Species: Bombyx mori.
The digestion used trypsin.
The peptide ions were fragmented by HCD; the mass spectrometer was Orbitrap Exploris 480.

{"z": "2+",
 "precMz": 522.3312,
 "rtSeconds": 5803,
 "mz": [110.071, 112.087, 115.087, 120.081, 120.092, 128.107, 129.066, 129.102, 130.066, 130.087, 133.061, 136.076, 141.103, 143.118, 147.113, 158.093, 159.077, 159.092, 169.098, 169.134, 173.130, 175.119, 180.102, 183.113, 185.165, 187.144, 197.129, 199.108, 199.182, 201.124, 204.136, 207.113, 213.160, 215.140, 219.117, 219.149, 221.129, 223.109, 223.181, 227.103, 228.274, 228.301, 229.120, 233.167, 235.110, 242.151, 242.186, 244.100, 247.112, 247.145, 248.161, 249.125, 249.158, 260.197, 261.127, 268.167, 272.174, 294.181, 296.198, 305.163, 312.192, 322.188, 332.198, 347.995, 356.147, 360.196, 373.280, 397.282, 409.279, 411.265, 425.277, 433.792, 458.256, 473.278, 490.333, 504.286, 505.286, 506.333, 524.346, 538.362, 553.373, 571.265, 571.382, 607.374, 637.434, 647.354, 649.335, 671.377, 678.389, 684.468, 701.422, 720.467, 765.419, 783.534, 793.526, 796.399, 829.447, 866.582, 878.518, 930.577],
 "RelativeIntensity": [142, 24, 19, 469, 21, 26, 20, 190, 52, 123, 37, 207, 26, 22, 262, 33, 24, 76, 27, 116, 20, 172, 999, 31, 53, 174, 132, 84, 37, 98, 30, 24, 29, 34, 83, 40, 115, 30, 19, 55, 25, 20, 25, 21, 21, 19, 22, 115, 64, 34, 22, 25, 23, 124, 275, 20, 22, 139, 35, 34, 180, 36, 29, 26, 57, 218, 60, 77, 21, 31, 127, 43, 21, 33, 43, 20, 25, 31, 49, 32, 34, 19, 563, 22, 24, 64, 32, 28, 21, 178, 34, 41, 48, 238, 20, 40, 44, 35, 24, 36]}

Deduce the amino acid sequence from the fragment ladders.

Precursor m/z 522.3312 at 2+ works out to 1042.648 Da neutral mass.

From a start of water plus a proton (19.018), the y ions read from the C-terminal end:
y1 147.113: +128.095 = K
y2 260.197: +113.084 = L/I
y3 373.280: +113.083 = L/I
y5 571.382: +198.102 = a mass that would fit P + T
y6 684.468: +113.086 = L/I
y7 783.534: +99.066 = V
y8 930.577: +147.043 = M(+15.99)
From the end of the y ladder to the whole peptide (MH+): 113.08 = L/I

b ladder, starting at 1.007 for a proton, read from the N-terminus:
b2 261.127: +260.120 = a mass that would fit L/I + M(+15.99), or P + Y
b3 360.196: +99.069 = V
b4 473.278: +113.082 = L/I
b6 671.377: +198.099 = a mass that would fit P + T
Step from the final b ion to the whole peptide (MH+ - H2O): 354.27 = an unresolved gap

The steps fix LM(ox)VL{198.099}LLK, where a mass stands for residues that they leave open. Any L could be I.

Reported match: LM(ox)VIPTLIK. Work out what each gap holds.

198.099: PT, 198.100 by calculation
Calculated mass 1042.646 Da; observed 1042.648 Da.

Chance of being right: 0.99
Peak annotations: 147.113 y1, 260.197 y2, 373.280 y3, 571.382 y5, 684.468 y6, 783.534 y7, 930.577 y8, 261.127 b2, 360.196 b3, 473.278 b4, 671.377 b6, 129.102 y1-18, 130.087 y1-17, 242.186 y2-18, 553.373 y5-18, 197.129 b2-64, 296.198 b3-64, 409.279 b4-64, 506.333 b5-64, 720.467 b7-64, 332.198 a3, 490.333 p-64^2+, 294.181 int(IPT-18), 312.192 int(IPT), 425.277 int(IPTL)